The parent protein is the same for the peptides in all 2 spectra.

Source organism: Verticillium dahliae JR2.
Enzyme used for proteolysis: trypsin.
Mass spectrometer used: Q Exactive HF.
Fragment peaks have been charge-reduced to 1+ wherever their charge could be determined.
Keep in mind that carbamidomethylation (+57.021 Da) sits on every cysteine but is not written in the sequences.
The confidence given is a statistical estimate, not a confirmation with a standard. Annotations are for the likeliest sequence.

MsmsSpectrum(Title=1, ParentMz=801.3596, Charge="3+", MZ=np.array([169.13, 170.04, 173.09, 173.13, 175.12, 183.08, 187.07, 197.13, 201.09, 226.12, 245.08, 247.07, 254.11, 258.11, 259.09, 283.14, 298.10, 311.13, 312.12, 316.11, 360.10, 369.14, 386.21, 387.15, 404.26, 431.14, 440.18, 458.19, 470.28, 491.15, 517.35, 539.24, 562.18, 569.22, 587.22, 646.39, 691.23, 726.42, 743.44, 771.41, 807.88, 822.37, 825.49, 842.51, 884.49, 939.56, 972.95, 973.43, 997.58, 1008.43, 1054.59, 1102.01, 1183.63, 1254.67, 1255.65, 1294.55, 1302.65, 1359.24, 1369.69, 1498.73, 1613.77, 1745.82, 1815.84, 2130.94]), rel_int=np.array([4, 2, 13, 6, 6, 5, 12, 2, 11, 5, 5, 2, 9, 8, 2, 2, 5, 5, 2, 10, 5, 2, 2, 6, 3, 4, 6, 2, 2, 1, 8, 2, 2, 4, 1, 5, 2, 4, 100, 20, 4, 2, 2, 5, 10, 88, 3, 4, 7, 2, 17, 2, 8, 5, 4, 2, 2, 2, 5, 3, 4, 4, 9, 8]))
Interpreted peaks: 743.44 -> y6 | 939.56 -> y8 | 1054.59 -> y9 | 173.09 -> a2 | 187.07 -> int. GE | 201.09 -> b2 | 316.11 -> int. GEE | 1815.84 -> y16 | 254.11 -> b3-18 | 2130.94 -> y19 | 1183.63 -> y10 | 258.11 -> int. AGE | 517.35 -> y4 | 387.15 -> int. AGEE | 440.18 -> b5-18 | 175.12 -> y1 | 245.08 -> int. DE | 360.10 -> int. DED | 842.51 -> y7 | 1254.67 -> y11 | 183.08 -> b2-18 | 646.39 -> y5 | 311.13 -> b4-18 | 1369.69 -> y12 | 298.10 -> int. GEE-18 | 726.42 -> y6-17 | 169.13 -> int. PV-28 | 569.22 -> b6-18 | 431.14 -> int. DEDA | 1613.77 -> y14 | 1498.73 -> y13 | 404.26 -> y3 | 972.95 -> y17^2 | 259.09 -> int. EE | 458.19 -> b5 | 825.49 -> y7-17 | 247.07 -> int. MD | 197.13 -> int. PV | 470.28 -> y8^2 | 587.22 -> b6
First choice: EAAGEEAMDEDAEDPVPELTKR (prob. 0.99)

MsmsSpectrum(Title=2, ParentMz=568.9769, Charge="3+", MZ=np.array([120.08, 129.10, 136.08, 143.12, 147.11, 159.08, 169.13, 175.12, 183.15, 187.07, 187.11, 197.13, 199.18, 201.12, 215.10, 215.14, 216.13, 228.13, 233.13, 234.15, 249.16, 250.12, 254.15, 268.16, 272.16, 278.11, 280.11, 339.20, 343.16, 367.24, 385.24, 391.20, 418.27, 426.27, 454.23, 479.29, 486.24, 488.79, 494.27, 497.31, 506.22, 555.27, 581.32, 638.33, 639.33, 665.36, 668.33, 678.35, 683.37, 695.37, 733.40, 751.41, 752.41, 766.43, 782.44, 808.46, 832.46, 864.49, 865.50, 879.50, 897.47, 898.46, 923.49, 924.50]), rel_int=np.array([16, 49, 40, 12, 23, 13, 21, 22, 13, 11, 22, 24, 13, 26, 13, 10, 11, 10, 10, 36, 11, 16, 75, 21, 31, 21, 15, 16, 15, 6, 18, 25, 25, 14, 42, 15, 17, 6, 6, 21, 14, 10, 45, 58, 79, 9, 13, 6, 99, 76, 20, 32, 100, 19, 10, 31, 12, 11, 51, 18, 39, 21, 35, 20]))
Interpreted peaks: 683.37 -> b7 | 695.37 -> y6 | 254.15 -> int. IAS-18 | 129.10 -> y1-18 | 581.32 -> y5 | 454.23 -> int. PVAAD | 136.08 -> Y immonium | 897.47 -> b9 | 234.15 -> y2 | 923.49 -> y8 | 808.46 -> y7 | 272.16 -> int. IAS | 201.12 -> y4-17^2 | 418.27 -> y4 | 391.20 -> int. LNY | 147.11 -> y1 | 268.16 -> int. PVA | 497.31 -> b5 | 339.20 -> int. PVAA | 343.16 -> int. DLN | 479.29 -> b5-18 | 426.27 -> b4 | 506.22 -> int. DLNY | 216.13 -> y2-18 | 249.16 -> b5^2 | 782.44 -> b8 | 678.35 -> y6-17
First choice: KTPVAADVDLNYIASK (prob. 0.99)

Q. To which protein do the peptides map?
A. Cell division control protein 48 (BJF96_g9658, A0A2J8CQ02).

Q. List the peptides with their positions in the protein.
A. KTPVAADVDLNYIASK (679-694), EAAGEEAMDEDAEDPVPELTKR (730-751).

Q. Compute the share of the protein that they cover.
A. Coverage by residue: 38 of 816 (5%).